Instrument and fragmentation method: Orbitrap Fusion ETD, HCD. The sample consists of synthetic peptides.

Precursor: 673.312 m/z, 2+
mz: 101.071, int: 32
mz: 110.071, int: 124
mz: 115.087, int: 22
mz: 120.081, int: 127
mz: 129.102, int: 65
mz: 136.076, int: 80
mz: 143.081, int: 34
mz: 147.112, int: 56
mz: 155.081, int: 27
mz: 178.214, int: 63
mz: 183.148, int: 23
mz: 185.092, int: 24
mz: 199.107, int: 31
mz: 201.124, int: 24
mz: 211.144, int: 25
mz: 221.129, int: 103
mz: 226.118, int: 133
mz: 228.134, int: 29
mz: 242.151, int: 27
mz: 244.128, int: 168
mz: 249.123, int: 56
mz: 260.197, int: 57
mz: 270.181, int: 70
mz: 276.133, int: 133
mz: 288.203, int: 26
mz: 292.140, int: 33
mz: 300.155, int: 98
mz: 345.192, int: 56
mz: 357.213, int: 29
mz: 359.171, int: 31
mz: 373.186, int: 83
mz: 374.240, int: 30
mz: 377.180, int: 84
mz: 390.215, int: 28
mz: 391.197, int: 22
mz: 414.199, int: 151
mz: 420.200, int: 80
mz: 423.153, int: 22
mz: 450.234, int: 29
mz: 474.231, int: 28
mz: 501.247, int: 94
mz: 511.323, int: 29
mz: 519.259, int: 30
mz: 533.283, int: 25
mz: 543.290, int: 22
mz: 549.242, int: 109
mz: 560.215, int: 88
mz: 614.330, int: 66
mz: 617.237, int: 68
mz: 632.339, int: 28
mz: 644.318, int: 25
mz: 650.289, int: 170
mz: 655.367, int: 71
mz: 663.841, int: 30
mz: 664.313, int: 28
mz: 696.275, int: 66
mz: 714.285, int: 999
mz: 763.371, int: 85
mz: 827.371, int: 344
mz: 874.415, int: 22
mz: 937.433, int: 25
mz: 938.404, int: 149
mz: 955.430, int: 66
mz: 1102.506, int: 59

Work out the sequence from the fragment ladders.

The precursor m/z of 673.312 at charge 2+ translates to a neutral mass of 1344.609 Da.

The y series goes from the C-terminus, and its starting value is water plus a proton (19.018):
y 423.153: +404.135 = a gap, not read here
y 560.215: +137.062 = H
y 617.237: +57.022 = G
y 714.285: +97.048 = P
y 827.371: +113.086 = L/I
y 955.430: +128.059 = Q
y 1102.506: +147.076 = F
Subtract the last y ion from the whole peptide (MH+): 243.11 = a gap consistent with D + K, or G + W

Series: b; read from: N-terminus; start: a proton (1.007):
b2 143.081: +142.074 = possibly A + A
b3 244.128: +101.047 = T
b4 391.197: +147.069 = F
b5 519.259: +128.062 = Q
b6 632.339: +113.080 = L/I

These singly charged ions give only part of the sequence: <142.074>TFQLPGH<404.135>. I and L are not distinguished.

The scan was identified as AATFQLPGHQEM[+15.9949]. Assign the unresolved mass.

AA weighs 142.074, for the gap of 142.074.
QEM[+15.9949] weighs 404.137, for the gap of 404.135.
Peptide mass: 1344.613 Da (calculated).

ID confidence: 0.99
Peak annotations: y3 +QEM[+15.9949] 423.153 | y4 +H 560.215 | y5 +G 617.237 | y6 +P 714.285 | y7 +L 827.371 | y8 +Q 955.430 | y9 +F 1102.506 | b2 +AA 143.081 | b3 +T 244.128 | b4 +F 391.197 | b5 +Q 519.259 | b6 +L 632.339 | y6-64 650.289 | y6-18 696.275 | y7-64 763.371 | y8-18 937.433 | y8-17 938.404 | b3-18 226.118 | b4-18 373.186 | b5-18 501.247 | b6-18 614.330 | a2 115.087 | precursor-18^2 664.313 | internal-PG 155.081 | internal-LP-28 183.148 | internal-LP 211.144 | internal-TF-28 221.129 | internal-QL 242.151 | internal-TF 249.123 | internal-FQ 276.133 | internal-PGH 292.140 | internal-TFQ-18 359.171 | internal-TFQ 377.180 | internal-PGHQ 420.200 | internal-PGHQE 549.242 | imm(Q) 101.071 | imm(H) 110.071 | imm(F) 120.081